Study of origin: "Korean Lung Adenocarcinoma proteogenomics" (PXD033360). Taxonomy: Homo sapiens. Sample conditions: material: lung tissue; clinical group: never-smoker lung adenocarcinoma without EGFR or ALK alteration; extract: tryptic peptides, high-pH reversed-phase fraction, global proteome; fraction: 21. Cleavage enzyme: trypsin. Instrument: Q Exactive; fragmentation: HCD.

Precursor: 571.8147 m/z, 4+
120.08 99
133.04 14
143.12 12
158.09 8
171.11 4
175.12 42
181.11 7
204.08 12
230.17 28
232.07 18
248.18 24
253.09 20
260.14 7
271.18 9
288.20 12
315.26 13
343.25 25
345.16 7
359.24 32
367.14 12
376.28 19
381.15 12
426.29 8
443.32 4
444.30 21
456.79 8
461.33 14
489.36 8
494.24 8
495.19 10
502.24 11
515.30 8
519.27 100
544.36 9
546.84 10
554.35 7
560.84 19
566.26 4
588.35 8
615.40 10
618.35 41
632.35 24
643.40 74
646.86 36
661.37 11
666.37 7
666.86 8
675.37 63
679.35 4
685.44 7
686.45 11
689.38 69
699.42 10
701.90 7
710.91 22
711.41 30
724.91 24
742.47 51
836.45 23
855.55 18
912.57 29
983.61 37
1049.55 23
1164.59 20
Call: [TMT6plex]-ITQAVLGAHDGGVFGLC[Carbamidomethyl]ALR (99%)
Calculated mass: 2283.2361 Da
Error: -2.8 ppm
Bonds covered: 18 of 19
Species: Homo sapiens
Stretches of unproven order: Q3-A4
Peak identities: Imm-F at 120.08; Imm-C(cam) at 133.04; internal AV-CO at 143.12; y1-NH3 at 158.09; internal AV at 171.11; y1 at 175.12; internal C[Carbamidomethyl]A-CO at 204.08; tag ion at 230.17; internal C[Carbamidomethyl]A at 232.07; internal HD at 253.09; y4^2 at 260.14; y2-NH3 at 271.18; y2 at 288.20; a1 at 315.26; b1 at 343.25; internal LC[Carbamidomethyl]A at 345.16; y3 at 359.24; internal HDGG at 367.14; internal GAHD at 381.15; b2-H2O at 426.29; b2 at 444.30; y4-NH3 at 502.24; y4 at 519.27; a3 at 544.36; b3-H2O at 554.35; b9^2 at 560.84; a4 at 615.40; b10^2 at 618.35; y5 at 632.35; b4 at 643.40; b11^2 at 646.86; b12-H2O^2 at 666.37; b12-NH3^2 at 666.86; b12^2 at 675.37; y6 at 689.38; b13^2 at 724.91; b5 at 742.47; y7 at 836.45; b6 at 855.55; b7 at 912.57; b8 at 983.61; y10 at 1049.55; y11 at 1164.59